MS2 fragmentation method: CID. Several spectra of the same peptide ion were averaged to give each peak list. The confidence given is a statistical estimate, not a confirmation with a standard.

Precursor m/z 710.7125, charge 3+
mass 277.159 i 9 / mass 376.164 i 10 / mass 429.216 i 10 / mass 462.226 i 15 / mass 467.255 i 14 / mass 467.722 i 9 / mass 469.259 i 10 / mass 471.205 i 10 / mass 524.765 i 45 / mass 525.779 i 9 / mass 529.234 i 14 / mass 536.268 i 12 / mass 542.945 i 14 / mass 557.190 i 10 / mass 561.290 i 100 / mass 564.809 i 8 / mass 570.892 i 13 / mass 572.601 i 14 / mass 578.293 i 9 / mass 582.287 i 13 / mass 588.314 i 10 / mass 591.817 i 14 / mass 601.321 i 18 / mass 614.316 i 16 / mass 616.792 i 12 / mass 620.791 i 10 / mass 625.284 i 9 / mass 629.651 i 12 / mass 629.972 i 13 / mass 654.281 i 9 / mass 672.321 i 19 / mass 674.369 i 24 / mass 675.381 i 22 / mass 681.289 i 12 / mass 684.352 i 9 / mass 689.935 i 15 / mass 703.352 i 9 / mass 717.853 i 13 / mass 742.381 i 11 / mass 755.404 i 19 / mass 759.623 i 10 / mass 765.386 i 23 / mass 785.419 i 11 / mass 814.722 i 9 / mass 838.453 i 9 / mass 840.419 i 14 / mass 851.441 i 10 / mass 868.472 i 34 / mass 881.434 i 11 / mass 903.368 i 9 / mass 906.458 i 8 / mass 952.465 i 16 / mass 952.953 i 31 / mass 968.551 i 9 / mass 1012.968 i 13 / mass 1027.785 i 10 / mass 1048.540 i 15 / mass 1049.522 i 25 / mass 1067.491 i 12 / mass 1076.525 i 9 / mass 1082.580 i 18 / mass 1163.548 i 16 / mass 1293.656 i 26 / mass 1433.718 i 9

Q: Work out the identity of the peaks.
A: y4+ at 462.226 | y8-NH3++ at 467.722 | b4-H2O+ at 469.259 | y9++ at 524.765 | PYNPG internal at 529.234 | y5+ at 561.290 | y10++ at 582.287 | b5+ at 601.321 | y6+ at 674.369 | b7+ at 755.404 | y14++ at 765.386 | b8-NH3+ at 851.441 | b8+ at 868.472 | y17++ at 952.465 | y17++ iso1 at 952.953 | y9+ at 1048.540 | b10+ at 1082.580 | y10+ at 1163.548 | b12+ at 1293.656

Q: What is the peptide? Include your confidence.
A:
- LLPYNPGIVDPNYIVTGER - 0.99

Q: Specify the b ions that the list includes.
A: b5, b7, b8, b10 and b12.

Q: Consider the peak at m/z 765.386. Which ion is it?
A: At m/z 765.386 the ion is y14++, which denotes the last 14 residues (PGIVDPNYIVTGER), charge 2+.

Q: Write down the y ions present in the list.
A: y4, y5, y6, y9, y10, y14 and y17.

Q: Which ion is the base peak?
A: The signal at m/z 561.290 is annotated y5+: the last 5 residues (VTGER), charge 1+.